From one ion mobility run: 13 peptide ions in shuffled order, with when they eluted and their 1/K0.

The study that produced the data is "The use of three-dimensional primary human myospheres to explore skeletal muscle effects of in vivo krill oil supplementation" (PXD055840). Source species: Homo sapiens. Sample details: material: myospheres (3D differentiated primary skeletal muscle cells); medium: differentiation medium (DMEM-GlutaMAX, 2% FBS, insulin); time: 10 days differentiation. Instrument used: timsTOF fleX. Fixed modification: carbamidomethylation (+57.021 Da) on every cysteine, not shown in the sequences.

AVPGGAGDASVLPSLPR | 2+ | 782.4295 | 29.4 min | 0.998
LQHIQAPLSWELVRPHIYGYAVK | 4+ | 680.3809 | 31.7 min | 0.908
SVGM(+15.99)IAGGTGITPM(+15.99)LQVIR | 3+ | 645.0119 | 31.5 min | 0.892
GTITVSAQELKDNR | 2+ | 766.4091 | 17.1 min | 1.045
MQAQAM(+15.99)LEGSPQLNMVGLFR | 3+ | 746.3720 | 38.5 min | 0.880
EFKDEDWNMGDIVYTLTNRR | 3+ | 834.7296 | 37.4 min | 1.013
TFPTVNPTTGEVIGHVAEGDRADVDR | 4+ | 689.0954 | 27.3 min | 0.914
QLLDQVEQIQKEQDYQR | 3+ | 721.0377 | 27.4 min | 0.882
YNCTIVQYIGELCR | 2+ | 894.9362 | 37.0 min | 1.082
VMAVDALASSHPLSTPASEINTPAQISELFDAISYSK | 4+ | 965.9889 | 42.0 min | 1.135
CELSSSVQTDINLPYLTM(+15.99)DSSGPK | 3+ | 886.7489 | 34.3 min | 0.960
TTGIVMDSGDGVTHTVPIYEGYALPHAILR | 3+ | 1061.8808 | 33.9 min | 1.244
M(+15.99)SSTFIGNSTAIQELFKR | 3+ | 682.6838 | 34.6 min | 0.903